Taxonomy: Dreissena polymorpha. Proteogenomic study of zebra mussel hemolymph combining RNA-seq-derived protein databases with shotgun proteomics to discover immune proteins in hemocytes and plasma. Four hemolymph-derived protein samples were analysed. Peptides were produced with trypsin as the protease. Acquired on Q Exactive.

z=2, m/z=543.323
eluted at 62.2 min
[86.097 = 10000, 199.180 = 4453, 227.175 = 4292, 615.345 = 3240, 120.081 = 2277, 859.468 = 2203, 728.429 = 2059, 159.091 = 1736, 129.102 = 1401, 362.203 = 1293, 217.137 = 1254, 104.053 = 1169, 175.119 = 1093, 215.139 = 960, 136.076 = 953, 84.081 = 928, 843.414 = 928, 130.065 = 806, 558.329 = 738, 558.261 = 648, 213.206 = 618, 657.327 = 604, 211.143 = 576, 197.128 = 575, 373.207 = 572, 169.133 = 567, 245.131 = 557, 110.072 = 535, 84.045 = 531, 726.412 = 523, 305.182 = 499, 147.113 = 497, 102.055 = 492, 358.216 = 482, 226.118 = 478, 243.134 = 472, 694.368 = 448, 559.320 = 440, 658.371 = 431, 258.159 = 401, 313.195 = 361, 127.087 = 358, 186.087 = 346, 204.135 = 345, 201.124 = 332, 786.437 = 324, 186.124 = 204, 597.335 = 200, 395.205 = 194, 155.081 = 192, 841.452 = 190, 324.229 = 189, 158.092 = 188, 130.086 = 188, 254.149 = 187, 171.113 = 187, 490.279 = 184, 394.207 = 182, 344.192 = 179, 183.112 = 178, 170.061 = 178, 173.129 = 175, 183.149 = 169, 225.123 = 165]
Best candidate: ILMLGPVGTGK - near certain
Elemental formula: C49H88N12O13S
Calculated mass: 1084.6315 Da
Bonds covered: 8 of 10
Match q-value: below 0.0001
Measured neutral mass: 1084.631 Da
Order not fixed by the main ion series: P6-V7
Ions assigned: imm K-NH3 (84.081), imm L/I (86.097), imm M (104.053), internal GP-CO (127.087), y1-H2O (129.102), y1-NH3 (130.086), y1 (147.113), internal GP (155.081), internal PV-CO (169.133), internal LG (171.113), y2-H2O (186.124), internal PV (197.128), a2 (199.180), y2 (204.135), internal LM-CO (217.137), b2 (227.175), internal LM (245.131), internal GPV (254.149), y3 (305.182), y4-H2O (344.192), b3 (358.216), y4 (362.203), y6 (558.329), y7-H2O (597.335), y7 (615.345), y8 (728.429), y9-H2O (841.452), y9 (859.468)